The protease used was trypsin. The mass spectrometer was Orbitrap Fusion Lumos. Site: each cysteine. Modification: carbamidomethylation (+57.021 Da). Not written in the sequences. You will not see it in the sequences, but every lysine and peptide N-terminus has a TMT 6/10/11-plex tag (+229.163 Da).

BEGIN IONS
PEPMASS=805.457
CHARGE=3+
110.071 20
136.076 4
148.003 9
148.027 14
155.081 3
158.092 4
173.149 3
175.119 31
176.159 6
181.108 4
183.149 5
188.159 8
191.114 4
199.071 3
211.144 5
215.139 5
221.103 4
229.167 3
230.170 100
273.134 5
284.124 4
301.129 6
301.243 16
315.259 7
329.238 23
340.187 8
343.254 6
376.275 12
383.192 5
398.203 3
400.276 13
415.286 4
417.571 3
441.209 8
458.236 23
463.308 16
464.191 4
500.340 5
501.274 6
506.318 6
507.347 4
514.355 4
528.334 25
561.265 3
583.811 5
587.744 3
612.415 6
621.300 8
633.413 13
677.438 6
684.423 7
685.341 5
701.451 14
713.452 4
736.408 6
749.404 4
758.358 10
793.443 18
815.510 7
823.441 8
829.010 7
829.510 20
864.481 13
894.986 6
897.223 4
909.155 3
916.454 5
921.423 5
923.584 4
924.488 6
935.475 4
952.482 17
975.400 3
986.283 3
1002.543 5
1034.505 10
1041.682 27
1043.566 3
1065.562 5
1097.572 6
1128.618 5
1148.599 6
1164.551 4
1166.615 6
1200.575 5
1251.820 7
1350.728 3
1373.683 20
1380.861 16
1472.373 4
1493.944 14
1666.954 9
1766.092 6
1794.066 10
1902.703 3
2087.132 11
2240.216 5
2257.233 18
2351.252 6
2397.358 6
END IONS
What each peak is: 175.119 is y1 +R, 458.236 is y4 +PAD, 621.300 is y5 +Y, 758.358 is y6 +H, 921.423 is y7 +Y, 1034.505 is y8 +L, 1373.683 is y11 +PLE, 1043.566 is y16 2+, 329.238 is b1 +V, 400.276 is b2 +A, 528.334 is b3 +Q, 684.423 is b5 +VG, 1041.682 is b6 +K, 1251.820 is b8 +PL, 1380.861 is b9 +E, 1493.944 is b10 +L, 829.010 is b11 2+ +Y, 1794.066 is b12 +H, 158.092 is y1-NH3, 441.209 is y4-NH3, 301.243 is a1, 500.340 is a3, 284.124 is PAD internal, 340.187 is PLE internal, 464.191 is YHY internal, 514.355 is VGK internal, 110.071 is H immonium, 136.076 is Y immonium, 230.170 is intact tag
Candidates:
- VAQVGKPLELYHYPADR (very high, 99%)
Monoisotopic mass: 2413.3524 Da; Explained intensity: 48%; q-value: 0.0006; Stretches of unproven order: V4-G5, P7-L8, P14-D16